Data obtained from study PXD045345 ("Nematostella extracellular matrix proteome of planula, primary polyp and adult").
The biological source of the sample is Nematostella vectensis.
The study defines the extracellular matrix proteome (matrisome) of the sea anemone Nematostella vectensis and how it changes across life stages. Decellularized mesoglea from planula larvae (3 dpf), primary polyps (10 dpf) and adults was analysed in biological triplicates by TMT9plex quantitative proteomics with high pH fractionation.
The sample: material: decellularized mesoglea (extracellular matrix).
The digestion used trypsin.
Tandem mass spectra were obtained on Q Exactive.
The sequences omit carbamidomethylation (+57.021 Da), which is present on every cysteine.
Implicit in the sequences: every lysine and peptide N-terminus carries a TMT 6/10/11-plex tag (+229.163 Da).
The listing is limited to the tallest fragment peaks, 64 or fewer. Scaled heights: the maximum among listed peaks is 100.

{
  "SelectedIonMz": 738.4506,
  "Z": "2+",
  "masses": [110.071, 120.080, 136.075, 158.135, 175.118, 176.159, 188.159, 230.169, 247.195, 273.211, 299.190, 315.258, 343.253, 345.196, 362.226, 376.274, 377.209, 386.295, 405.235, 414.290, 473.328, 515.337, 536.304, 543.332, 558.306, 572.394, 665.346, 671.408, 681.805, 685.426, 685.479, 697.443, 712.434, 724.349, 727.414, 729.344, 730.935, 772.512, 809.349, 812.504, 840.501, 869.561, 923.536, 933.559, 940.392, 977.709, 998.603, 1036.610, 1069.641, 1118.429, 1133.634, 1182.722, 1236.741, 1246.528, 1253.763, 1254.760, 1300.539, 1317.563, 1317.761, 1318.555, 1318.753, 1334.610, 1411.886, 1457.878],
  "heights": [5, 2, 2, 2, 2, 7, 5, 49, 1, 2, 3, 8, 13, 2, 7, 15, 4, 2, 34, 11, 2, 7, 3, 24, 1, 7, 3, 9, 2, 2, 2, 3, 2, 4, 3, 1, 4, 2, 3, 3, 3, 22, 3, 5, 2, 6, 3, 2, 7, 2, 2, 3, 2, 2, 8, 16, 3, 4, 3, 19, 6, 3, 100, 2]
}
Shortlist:
#1 LAEPSLM[+15.9949]LK (99%)
Modifications: oxidation on M7
Elemental formula: C61[13C]8H120N12[15N]2O18S
Theoretical neutral mass: 1474.8835 Da
Precursor mass error: +2.1 ppm
Backbone bonds with an ion: 6 of 8
Taxon: Nematostella vectensis
Measured neutral mass: 1474.887 Da
Fragment assignments:
y1+	376.274
y6+	933.559
y8+	1133.634
b1+	343.253
b2+	414.290
b3+	543.332
b5+	727.414
b6+	840.501
y3-CH4SO+	572.394
y4-CH4SO+	685.479
y5-CH4SO+	772.512
y6-CH4SO+	869.561
y7-CH4SO+	998.603
y8-CH4SO+	1069.641
b7-CH4SO+	923.536
a1+	315.258
a2+	386.295
a3+	515.337
a6+	812.504
whole tag	230.169